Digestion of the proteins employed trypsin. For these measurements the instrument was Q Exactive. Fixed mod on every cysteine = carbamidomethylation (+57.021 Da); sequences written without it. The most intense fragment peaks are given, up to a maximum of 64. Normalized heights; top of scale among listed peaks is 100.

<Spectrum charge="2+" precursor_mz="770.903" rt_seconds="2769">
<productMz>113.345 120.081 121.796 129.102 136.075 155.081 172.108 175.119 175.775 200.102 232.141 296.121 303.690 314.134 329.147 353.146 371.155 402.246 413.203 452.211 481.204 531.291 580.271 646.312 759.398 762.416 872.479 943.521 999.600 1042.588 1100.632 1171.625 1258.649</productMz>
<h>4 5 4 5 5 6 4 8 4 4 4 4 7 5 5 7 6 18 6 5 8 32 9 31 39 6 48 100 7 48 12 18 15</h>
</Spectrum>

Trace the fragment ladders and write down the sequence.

At charge 2+, a precursor m/z of 770.903 gives a neutral mass of 1539.791 Da.

In the y series, reading runs from the C-terminus and begins at water plus a proton (19.018):
y1 175.119: +156.101 = R
y2 232.141: +57.022 = G
y4 402.246: +170.105 = a gap that could be A + V, or G + L/I
y5 531.291: +129.045 = E
y6 646.312: +115.021 = D
y7 759.398: +113.086 = L/I
y8 872.479: +113.081 = L/I
y9 943.521: +71.042 = A
y10 1042.588: +99.067 = V
y11 1171.625: +129.037 = E
y12 1258.649: +87.024 = S
The last y ion falls 282.15 short of MH+, which corresponds to a gap of unknown composition

That gives [gap 282.15]SEVALLDE[gap 170.105]GR; these steps do not settle the rest. L is written for L/I.

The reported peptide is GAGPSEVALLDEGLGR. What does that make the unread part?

The gap of 282.15 is GAGP, calculated 282.133.
The gap of 170.105 is GL, calculated 170.106.
Whole peptide: calculated 1539.789 Da, measured 1539.791.

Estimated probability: 99%
Annotated peaks:
mz,ion
175.119,y1+
232.141,y2+
402.246,y4+
531.291,y5+
646.312,y6+
759.398,y7+
872.479,y8+
943.521,y9+
1042.588,y10+
1171.625,y11+
1258.649,y12+
481.204,b6-H2O+
580.271,b7-H2O+
155.081,int(GP)
296.121,int(PSE-H2O)
314.134,int(PSE)
371.155,int(GPSE)
413.203,int(PSEV)